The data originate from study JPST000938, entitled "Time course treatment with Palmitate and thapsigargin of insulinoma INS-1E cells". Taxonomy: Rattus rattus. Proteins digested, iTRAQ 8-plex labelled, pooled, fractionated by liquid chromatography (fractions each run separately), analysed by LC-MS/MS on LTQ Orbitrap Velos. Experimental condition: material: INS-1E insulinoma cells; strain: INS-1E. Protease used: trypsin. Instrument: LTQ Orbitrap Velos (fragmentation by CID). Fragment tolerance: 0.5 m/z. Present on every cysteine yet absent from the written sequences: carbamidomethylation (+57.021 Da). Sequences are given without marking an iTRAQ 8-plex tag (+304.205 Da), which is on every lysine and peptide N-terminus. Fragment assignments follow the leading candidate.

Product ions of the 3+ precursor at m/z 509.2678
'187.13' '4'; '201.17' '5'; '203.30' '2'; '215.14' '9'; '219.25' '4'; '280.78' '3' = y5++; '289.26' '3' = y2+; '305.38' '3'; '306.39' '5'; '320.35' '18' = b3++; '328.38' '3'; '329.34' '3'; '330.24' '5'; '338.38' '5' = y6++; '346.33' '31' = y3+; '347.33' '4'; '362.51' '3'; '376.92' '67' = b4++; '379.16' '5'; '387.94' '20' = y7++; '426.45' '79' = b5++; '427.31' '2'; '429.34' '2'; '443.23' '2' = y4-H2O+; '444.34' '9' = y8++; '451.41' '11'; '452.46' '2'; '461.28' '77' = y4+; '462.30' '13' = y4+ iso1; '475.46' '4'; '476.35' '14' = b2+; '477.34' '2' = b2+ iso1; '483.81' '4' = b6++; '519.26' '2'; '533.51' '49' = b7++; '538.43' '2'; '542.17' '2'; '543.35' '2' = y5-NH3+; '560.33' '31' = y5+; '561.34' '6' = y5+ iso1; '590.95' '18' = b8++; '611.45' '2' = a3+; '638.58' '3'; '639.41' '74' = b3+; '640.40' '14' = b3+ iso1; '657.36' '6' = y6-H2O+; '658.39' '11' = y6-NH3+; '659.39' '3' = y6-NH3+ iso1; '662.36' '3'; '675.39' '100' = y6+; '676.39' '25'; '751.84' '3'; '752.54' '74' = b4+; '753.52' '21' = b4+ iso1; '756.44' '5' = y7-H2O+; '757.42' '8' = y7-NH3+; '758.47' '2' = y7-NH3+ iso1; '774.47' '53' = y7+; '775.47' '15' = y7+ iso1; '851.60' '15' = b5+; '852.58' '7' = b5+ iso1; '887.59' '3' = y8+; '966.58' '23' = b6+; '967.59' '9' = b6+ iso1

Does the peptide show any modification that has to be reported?
No, nothing to report.

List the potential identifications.
GNYLVDVDGNR, probability 99%

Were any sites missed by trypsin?
Missed sites: 0.